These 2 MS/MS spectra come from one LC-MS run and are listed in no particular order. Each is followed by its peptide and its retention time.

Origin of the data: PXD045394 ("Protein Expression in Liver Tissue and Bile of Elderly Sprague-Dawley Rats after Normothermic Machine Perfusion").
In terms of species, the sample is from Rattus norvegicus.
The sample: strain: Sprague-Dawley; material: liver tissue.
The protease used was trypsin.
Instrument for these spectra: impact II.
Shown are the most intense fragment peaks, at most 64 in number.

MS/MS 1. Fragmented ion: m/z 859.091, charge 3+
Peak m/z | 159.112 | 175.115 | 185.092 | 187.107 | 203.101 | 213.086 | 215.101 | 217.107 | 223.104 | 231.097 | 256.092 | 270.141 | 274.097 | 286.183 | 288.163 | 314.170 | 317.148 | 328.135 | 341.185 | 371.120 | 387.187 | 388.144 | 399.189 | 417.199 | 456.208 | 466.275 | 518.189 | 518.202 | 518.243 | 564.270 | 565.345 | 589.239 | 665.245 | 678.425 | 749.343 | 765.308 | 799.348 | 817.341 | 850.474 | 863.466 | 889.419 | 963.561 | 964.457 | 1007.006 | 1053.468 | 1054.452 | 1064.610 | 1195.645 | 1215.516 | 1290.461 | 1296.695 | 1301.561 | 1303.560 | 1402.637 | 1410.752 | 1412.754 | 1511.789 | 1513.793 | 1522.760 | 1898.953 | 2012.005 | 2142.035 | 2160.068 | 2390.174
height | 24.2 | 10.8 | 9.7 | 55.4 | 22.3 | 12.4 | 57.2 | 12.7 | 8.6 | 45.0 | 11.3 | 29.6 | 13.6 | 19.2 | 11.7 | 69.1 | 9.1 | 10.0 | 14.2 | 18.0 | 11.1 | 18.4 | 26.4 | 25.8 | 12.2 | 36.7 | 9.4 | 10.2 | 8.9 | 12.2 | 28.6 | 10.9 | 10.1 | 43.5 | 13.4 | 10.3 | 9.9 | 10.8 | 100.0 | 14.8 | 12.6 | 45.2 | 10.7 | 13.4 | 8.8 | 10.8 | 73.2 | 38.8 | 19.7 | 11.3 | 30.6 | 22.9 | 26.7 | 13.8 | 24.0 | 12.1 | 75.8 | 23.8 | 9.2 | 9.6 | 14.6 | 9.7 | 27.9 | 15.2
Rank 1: SVTEFNGDTITNTMTLGDIVYKR, 99%
Identified fragments: 159.112 a2, 187.107 b2, 203.101 int. TE-CO, 213.086 int. TE-H2O, 231.097 int. TE, 270.141 b3-H2O, 286.183 y2-NH3, 317.148 int. TNT, 387.187 int. GDTI, 388.144 int. NGDT, 399.189 b4-H2O, 417.199 b4, 466.275 y3, 564.270 b5, 565.345 y4, 678.425 y5, 850.474 y7, 863.466 y15 2+, 963.561 y8, 1064.610 y9, 1195.645 y10, 1296.695 y11, 1410.752 y12, 1511.789 y13, 2012.005 y18, 2142.035 y19-NH3
Recorded at 78.0 min

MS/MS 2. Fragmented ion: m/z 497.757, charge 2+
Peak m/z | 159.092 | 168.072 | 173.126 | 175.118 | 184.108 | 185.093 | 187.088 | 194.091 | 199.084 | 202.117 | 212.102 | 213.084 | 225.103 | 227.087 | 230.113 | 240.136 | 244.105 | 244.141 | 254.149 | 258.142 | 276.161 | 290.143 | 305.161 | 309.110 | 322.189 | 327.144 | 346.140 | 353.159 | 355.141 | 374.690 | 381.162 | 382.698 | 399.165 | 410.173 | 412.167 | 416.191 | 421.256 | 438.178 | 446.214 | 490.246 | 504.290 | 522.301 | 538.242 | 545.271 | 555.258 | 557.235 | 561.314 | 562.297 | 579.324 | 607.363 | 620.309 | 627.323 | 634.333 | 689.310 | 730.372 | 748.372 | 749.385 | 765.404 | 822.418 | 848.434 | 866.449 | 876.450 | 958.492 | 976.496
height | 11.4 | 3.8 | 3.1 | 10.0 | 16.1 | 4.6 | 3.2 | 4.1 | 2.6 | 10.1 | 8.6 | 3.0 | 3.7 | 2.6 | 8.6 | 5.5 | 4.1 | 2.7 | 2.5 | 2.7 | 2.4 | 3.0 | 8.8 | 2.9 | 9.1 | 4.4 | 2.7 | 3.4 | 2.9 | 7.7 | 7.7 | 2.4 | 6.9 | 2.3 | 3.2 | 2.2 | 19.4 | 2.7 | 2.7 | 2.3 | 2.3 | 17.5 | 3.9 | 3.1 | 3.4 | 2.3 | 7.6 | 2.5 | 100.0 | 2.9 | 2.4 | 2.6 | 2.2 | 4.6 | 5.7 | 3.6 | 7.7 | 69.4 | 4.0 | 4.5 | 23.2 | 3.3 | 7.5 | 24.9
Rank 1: QTWGTVFR, 99%
Identified fragments: 159.092 imm(W), 175.118 y1, 202.117 a2, 212.102 b2-H2O, 213.084 b2-NH3, 230.113 b2, 240.136 int. GTV-H2O, 244.105 int. WG, 258.142 int. GTV, 305.161 y2-NH3, 322.189 y2, 374.690 y6-NH3 2+, 399.165 b3-NH3, 416.191 b3, 421.256 y3, 504.290 y4-H2O, 522.301 y4, 557.235 b5-NH3, 561.314 y5-H2O, 562.297 y5-NH3, 579.324 y5, 748.372 y6-NH3, 765.404 y6, 848.434 y7-H2O, 866.449 y7
Recorded at 45.9 min